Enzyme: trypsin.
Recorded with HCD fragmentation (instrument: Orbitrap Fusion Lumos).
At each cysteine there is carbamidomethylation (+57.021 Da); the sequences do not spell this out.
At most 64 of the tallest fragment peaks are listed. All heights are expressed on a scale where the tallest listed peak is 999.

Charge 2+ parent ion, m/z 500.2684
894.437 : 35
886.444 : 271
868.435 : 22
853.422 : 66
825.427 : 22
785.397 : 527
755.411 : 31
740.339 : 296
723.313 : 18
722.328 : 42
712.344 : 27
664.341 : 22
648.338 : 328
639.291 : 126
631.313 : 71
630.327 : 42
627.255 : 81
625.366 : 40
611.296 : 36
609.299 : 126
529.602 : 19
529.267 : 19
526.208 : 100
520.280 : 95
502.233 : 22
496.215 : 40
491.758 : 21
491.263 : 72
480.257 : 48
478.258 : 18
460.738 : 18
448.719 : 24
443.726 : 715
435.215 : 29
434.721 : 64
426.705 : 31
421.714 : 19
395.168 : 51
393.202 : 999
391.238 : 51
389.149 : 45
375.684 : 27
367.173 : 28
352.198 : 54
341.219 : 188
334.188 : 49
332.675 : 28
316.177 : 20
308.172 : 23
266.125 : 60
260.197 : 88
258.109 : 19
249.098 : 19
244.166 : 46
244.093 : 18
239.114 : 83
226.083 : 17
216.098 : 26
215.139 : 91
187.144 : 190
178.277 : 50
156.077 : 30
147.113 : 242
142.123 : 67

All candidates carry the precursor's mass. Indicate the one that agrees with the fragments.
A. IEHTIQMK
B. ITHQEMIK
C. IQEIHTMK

The answer is ITHQEMIK, option B. How many b and y ions match? 4 for A, 15 for B and 4 for C.

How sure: firm
What each peak is:
ion	m/z
y1	147.113
a2	187.144
b2	215.139
TH internal	239.114
QE internal	258.109
y2	260.197
HQ internal	266.125
b3-18	334.188
b3	352.198
THQ internal	367.173
QEM internal	389.149
y3	391.238
y6^2	393.202
HQE internal	395.168
y7-18^2	434.721
y7-17^2	435.215
y7^2	443.726
b4	480.257
precursor-18^2	491.263
precursor-17^2	491.758
THQE internal	496.215
QEMI internal	502.233
y4	520.280
HQEM internal	526.208
b5	609.299
y5-18	630.327
y5-17	631.313
y5	648.338
a6	712.344
b6-18	722.328
b6-17	723.313
b6	740.339
y6	785.397
a7	825.427
b7	853.422
y7-18	868.435
y7	886.444